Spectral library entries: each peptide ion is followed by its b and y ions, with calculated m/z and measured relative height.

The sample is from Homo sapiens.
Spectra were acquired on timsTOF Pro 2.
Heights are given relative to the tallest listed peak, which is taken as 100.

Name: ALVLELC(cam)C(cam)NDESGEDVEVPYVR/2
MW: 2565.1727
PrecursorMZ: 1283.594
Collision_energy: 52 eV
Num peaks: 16
274.187 36 y2
284.197 78 b3
397.281 63 b4
526.324 21 b5
534.303 100 y4
633.372 79 y5
639.408 35 b6
762.414 43 y6
799.438 45 b7
861.483 26 y7
959.469 30 b8
976.510 35 y8
1073.512 45 b9
1105.552 28 y9
1188.539 19 b10
1317.581 38 b11

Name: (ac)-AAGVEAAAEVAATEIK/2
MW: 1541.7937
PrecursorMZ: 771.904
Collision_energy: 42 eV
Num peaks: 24
242.114 20 b3
260.197 11 y2
341.182 64 b4
389.239 6 y3
470.225 74 b5
490.287 43 y4
541.262 10 b6
561.324 43 y5
612.299 46 b7
632.361 100 y6
683.336 22 b8
731.430 46 y7
812.378 15 b9
860.472 75 y8
911.447 15 b10
931.509 23 y9
982.484 7 b11
1002.547 99 y10
1073.584 16 y11
1154.569 4 b13
1202.626 27 y12
1301.695 8 y13
1358.716 7 y14
1429.753 5 y15

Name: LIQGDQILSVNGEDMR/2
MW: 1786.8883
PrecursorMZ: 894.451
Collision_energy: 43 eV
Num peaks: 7
306.159 10 y2
655.341 93 b6
721.293 94 y6
768.425 43 b7
820.362 80 y7
907.394 91 y8
1020.478 100 y9

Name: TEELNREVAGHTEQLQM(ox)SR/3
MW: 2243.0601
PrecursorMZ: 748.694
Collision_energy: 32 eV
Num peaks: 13
409.186 93 y3
486.243 78 b8++
537.245 55 y4
573.272 97 y9++
618.802 60 b11++
743.368 100 b6
907.430 19 y7
918.448 62 b16++
1008.478 55 y8
1099.538 36 b10
1202.558 7 y10
1236.597 31 b11
1337.644 17 b12

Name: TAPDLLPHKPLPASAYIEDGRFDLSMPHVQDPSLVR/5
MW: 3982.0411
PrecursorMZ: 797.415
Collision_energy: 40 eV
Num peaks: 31
423.229 60 b8++
457.259 40 y8++
498.256 11 b5
525.788 50 y9++
571.356 47 y5
574.315 51 y10++
592.345 35 b11++
611.340 38 b6
639.835 38 y11++
676.390 32 b13++
683.351 29 y12++
686.383 21 y6
739.893 43 y13++
755.425 43 b15++
797.406 42 y14++
814.442 35 y7
845.452 20 b8
870.941 53 y15++
913.510 25 y8
948.991 100 y16++
973.547 28 b9
977.502 11 y17++
1015.533 9 b19++
1035.015 25 y18++
1050.569 31 y9
1099.537 74 y19++
1147.622 24 y10
1156.079 25 y20++
1183.683 36 b11
1237.610 23 y21++
1353.200 44 b25++

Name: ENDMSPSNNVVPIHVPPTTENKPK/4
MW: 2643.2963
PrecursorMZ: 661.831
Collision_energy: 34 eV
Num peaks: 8
506.277 100 y9++
729.409 44 y13++
761.277 28 b7
989.363 9 b9
1011.547 22 y9
1088.431 34 b10
1110.615 52 y10
1187.500 23 b11

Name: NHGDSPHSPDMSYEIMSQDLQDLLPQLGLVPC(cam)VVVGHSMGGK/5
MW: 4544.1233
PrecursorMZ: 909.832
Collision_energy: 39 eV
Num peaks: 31
252.109 19 b2
424.158 16 b4
479.228 21 y5
588.230 54 b11++
614.302 45 y12++
616.287 22 y6
631.746 35 b12++
673.309 26 y7
745.301 28 b7
748.889 48 y15++
772.377 43 y8
777.799 42 b14++
805.431 32 y16++
834.341 63 b15++
869.461 44 y17++
899.862 100 b16++
917.987 66 y18++
943.378 47 b17++
970.514 19 y10
974.529 19 y19++
1007.407 25 b18++
1064.920 29 b19++
1088.584 22 y21++
1152.614 32 y22++
1227.597 32 y12
1243.005 40 b22++
1299.547 27 b23++
1326.666 35 y13
1330.699 23 y25++
1356.089 31 b24++
1374.215 9 y26++

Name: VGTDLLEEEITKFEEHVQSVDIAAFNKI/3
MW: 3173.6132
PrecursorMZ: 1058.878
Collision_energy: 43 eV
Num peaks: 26
260.197 62 y2
373.172 60 b4
486.256 100 b5
592.345 65 y5
599.340 52 b6
663.382 53 y6
776.466 83 y7
857.425 35 b8
867.428 82 b15++
985.491 50 b17++
1049.521 66 b18++
1077.594 21 y10
1095.084 49 y19++
1159.605 61 y20++
1200.084 8 b21++
1200.599 39 b11
1205.652 49 y11
1224.126 55 y21++
1256.626 49 b22++
1292.145 65 b23++
1304.721 9 y12
1327.663 47 b24++
1328.694 7 b12
1441.780 36 y13
1459.245 58 y25++
1509.769 93 y26++

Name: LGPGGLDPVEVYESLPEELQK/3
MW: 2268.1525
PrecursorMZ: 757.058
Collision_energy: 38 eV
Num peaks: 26
275.171 8 y2
372.200 14 y6++
388.255 7 y3
428.742 7 y7++
472.258 9 y8++
495.293 8 b6
517.298 6 y4
610.320 19 b7
646.341 7 y5
707.372 5 b8
732.367 6 y12++
743.393 100 y6
806.441 23 b9
830.427 7 y14++
856.477 10 y7
935.483 10 b10
943.509 10 y8
944.483 9 y16++
1034.552 21 b11
1050.031 9 y19++
1072.552 5 y9
1197.615 15 b12
1235.615 7 y10
1326.658 3 b13
1334.684 5 y11
1413.690 4 b14